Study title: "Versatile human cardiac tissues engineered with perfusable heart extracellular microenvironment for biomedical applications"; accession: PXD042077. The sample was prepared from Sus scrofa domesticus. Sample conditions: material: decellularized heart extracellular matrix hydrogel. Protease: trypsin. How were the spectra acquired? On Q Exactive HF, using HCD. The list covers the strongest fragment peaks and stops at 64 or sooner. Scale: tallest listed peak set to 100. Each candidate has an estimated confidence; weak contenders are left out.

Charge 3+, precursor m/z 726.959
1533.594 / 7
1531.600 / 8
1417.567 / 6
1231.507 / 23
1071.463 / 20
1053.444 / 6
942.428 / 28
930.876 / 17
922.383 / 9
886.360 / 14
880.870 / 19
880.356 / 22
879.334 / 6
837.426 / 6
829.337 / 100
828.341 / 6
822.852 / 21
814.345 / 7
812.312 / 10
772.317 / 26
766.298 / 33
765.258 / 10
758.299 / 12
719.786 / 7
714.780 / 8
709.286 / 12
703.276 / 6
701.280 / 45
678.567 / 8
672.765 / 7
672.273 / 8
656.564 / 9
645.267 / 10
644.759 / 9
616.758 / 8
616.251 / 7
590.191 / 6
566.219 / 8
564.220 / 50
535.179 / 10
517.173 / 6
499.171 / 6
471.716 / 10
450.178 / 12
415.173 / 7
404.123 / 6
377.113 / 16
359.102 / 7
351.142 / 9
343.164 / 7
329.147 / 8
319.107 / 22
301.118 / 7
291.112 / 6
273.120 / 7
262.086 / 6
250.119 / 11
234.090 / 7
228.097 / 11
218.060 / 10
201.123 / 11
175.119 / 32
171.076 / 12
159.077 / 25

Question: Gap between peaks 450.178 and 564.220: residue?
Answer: With a residue mass of 114.043, asparagine (N) matches the gap of 114.042.

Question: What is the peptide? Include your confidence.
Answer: {"TGC(cam)TDINE(cam)C(cam)EIGAHNC(cam)DR": "90%"}

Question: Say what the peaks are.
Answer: [(159.077, "b(2)"), (175.119, "y(1)"), (218.060, "GC(cam) internal"), (234.090, "C(cam)T-28 internal"), (262.086, "C(cam)T internal"), (273.120, "y(2)-17"), (291.112, "a(3)"), (319.107, "b(3)"), (343.164, "DIN internal"), (351.142, "y(5)^2"), (359.102, "C(cam)TD-18 internal"), (377.113, "C(cam)TD internal"), (415.173, "y(7)^2"), (450.178, "y(3)"), (471.716, "y(8)^2"), (517.173, "b(5)-18"), (535.179, "b(5)"), (564.220, "y(4)"), (590.191, "NE(cam)C(cam)E internal"), (616.251, "y(10)^2"), (616.758, "y(10)^2 isotope"), (701.280, "y(5)"), (709.286, "y(11)^2"), (766.298, "y(12)^2"), (772.317, "y(6)"), (812.312, "y(7)-17"), (814.345, "y(13)-17^2"), (822.852, "y(13)^2"), (829.337, "y(7)"), (880.356, "y(14)^2"), (922.383, "y(15)-17^2"), (930.876, "y(15)^2"), (942.428, "y(8)"), (1053.444, "y(9)-18"), (1071.463, "y(9)"), (1231.507, "y(10)"), (1417.567, "y(11)"), (1531.600, "y(12)")]

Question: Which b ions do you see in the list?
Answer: b2, b3 and b5.

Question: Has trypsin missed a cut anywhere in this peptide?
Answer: No missed sites.